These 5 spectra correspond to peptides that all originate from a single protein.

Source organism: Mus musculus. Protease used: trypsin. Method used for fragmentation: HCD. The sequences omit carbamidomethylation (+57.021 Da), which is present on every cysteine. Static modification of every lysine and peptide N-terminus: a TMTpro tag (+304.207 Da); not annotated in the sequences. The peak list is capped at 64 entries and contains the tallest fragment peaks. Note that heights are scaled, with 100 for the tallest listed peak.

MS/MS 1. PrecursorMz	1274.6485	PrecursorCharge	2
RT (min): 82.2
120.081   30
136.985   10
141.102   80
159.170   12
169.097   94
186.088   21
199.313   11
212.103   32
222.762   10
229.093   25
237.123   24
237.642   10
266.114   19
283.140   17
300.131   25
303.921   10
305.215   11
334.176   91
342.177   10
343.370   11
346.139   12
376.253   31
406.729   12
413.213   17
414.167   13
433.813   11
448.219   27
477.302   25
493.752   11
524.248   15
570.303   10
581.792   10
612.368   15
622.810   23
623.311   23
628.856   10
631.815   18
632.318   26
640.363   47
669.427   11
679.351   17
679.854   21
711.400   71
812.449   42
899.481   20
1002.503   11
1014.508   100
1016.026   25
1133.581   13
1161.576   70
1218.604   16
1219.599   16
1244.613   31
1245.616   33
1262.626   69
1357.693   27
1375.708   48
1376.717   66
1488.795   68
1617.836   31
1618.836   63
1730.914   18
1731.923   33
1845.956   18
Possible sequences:
- ATYATSDFTLLELNNAANPAF, high
Fragment assignments: 120.08: imm F, 141.10: int. PA-CO, 169.10: int. PA, 186.09: int. NA, 212.10: int. NP, 229.09: int. NN, 237.12: y2+, 283.14: int. ANP, 300.13: int. NNA, 305.22: intact tag, 334.18: y3+, 342.18: int. LNN, 376.25: b1+, 413.21: int. LNNA, 448.22: y4+, 477.30: b2+, 612.37: a3+, 640.36: b3+, 711.40: b4+, 812.45: b5+, 899.48: b6+, 1014.51: b7+, 1133.58: a8+, 1161.58: b8+, 1244.61: b9-H2O+, 1245.62: b9-H2O+ M+1, 1262.63: b9+, 1357.69: b10-H2O+, 1375.71: b10+, 1376.72: b10+ M+1, 1488.80: b11+, 1617.84: b12+, 1730.91: b13+, 1731.92: b13+ M+1

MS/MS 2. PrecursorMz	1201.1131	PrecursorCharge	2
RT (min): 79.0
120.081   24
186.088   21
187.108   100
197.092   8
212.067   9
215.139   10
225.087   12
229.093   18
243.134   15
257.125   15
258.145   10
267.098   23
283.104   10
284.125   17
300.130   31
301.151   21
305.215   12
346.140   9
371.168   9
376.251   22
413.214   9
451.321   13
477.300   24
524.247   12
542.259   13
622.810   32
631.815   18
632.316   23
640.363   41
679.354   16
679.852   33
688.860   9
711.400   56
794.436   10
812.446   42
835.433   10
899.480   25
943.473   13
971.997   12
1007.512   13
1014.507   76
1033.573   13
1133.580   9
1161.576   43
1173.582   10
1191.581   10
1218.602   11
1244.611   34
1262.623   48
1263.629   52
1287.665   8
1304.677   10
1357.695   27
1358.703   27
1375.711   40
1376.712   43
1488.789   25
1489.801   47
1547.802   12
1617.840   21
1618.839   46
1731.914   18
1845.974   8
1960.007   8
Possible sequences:
- ATYATSDFTLLELNNAANPA, high
Fragment assignments: 120.08: imm F, 186.09: int. NA, 187.11: y2+, 215.14: int. TL, 229.09: int. NN, 243.13: int. LE, 257.13: int. NAA, 284.13: y3-NH3+, 300.13: int. NNA, 301.15: y3+, 305.22: intact tag, 371.17: int. NNAA, 376.25: b1+, 413.21: int. LNNA, 477.30: b2+, 640.36: b3+, 711.40: b4+, 794.44: b5-H2O+, 812.45: b5+, 899.48: b6+, 1014.51: b7+, 1133.58: a8+, 1161.58: b8+, 1244.61: b9-H2O+, 1262.62: b9+, 1263.63: b9+ M+1, 1357.70: b10-H2O+, 1358.70: b10-H2O+ M+1, 1375.71: b10+, 1376.71: b10+ M+1, 1488.79: b11+, 1617.84: b12+

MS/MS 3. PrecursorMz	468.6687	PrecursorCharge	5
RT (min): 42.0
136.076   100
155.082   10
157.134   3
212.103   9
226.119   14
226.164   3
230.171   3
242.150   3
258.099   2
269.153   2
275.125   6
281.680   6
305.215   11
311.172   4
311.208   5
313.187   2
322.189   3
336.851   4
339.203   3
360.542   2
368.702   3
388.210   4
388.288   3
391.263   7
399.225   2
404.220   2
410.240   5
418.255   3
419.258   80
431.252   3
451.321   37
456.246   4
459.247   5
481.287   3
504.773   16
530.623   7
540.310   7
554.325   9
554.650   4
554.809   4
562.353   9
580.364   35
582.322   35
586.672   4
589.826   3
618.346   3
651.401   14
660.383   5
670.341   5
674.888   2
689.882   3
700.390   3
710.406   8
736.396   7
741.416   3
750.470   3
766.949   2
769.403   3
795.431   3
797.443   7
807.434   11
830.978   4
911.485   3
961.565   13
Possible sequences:
- NYPGAIAIHHPNVAEK, high
Fragment assignments: 136.08: imm Y, 155.08: int. PG, 212.10: int. PN, 226.12: int. PGA, 226.16: y1++, 242.15: int. GAI, 275.13: int. HH, 281.68: y2-H2O++, 305.22: intact tag, 311.17: int. PNV, 313.19: int. GAIA, 322.19: int. AIH, 339.20: int. PGAI, 388.21: int. IHH, 391.26: a1+, 410.24: int. PGAIA, 419.26: b1+, 451.32: y1+, 459.25: int. AIHH, 481.29: y6++, 530.62: b12+++, 554.33: y13+++, 562.35: y2-H2O+, 580.36: y2+, 582.32: b2+, 586.67: y14+++, 618.35: y8++, 651.40: y3+, 674.89: y9++, 689.88: b10++, 710.41: y10++, 736.40: b4+, 750.47: y4+, 766.95: y11++, 795.43: b12++, 807.43: b5+, 830.98: y13++, 961.57: y6+

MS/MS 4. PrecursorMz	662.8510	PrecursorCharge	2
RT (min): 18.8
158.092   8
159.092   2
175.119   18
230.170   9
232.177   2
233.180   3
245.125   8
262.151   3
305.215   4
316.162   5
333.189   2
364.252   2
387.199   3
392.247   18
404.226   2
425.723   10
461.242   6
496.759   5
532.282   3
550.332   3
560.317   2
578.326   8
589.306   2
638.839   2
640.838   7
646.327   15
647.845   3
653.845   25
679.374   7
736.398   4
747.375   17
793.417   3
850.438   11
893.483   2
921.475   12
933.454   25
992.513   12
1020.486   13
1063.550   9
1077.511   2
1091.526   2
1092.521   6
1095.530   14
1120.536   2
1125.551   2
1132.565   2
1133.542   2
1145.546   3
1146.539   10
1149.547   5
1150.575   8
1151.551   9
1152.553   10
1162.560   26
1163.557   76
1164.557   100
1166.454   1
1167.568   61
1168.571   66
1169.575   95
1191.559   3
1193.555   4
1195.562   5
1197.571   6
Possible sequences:
- SWTGGGAAASR, high
Fragment assignments: 158.09: y1-NH3+, 159.09: imm W, 175.12: y1+, 245.13: y2-NH3+, 262.15: y2+, 305.22: intact tag, 316.16: y3-NH3+, 333.19: y3+, 364.25: a1+, 387.20: y4-NH3+, 392.25: b1+, 404.23: y4+, 532.28: y6+, 550.33: a2+, 560.32: b2-H2O+, 578.33: b2+, 589.31: y7+, 646.33: y8+, 653.85: precursor-H2O++, 679.37: b3+, 736.40: b4+, 747.38: y9+, 793.42: b5+, 850.44: b6+, 893.48: a7+, 921.48: b7+, 933.45: y10+, 992.51: b8+, 1063.55: b9+, 1132.57: b10-H2O+, 1150.58: b10+

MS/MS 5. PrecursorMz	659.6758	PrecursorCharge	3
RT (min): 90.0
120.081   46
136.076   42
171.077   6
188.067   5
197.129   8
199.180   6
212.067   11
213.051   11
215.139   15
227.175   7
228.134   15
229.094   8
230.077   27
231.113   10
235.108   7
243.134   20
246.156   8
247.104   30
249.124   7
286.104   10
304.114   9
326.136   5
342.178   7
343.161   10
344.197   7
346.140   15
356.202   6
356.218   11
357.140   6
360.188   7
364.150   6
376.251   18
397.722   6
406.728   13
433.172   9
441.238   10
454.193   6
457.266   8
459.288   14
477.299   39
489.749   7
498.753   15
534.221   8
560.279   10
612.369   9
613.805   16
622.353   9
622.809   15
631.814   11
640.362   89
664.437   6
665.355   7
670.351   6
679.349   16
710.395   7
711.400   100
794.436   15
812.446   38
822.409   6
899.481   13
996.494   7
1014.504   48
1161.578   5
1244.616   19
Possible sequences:
- ATYATSDFTLLELNN, high
Fragment assignments: 120.08: imm F, 136.08: imm Y, 197.13: int. TL-H2O, 199.18: int. LL-CO, 215.14: int. TL, 227.18: int. LL, 228.13: int. LN, 229.09: y2-H2O+, 230.08: y2-NH3+, 231.11: int. FT-H2O, 235.11: int. YA, 243.13: int. LE, 247.10: y2+, 249.12: int. FT, 286.10: int. TSD-H2O, 304.11: int. TSD, 342.18: y3-H2O+, 343.16: y3-NH3+, 346.14: int. DFT-H2O, 356.22: int. LLE, 360.19: y3+, 364.15: int. DFT, 376.25: b1+, 457.27: int. TLLE, 459.29: b2-H2O+, 477.30: b2+, 612.37: a3+, 622.35: b3-H2O+, 640.36: b3+, 711.40: b4+, 794.44: b5-H2O+, 812.45: b5+, 899.48: b6+, 996.49: b7-H2O+, 1014.50: b7+, 1161.58: b8+, 1244.62: b9-H2O+

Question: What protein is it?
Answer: Protease 1 (P15636, Achromobacter lyticus).

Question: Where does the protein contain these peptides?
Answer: ATYATSDFTLLELNN (312-326), ATYATSDFTLLELNNAANPA (312-331), ATYATSDFTLLELNNAANPAF (312-332), NYPGAIAIHHPNVAEK (345-360), SWTGGGAAASR (438-448).

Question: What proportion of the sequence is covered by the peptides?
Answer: A total of 48 of 653 residues (7%).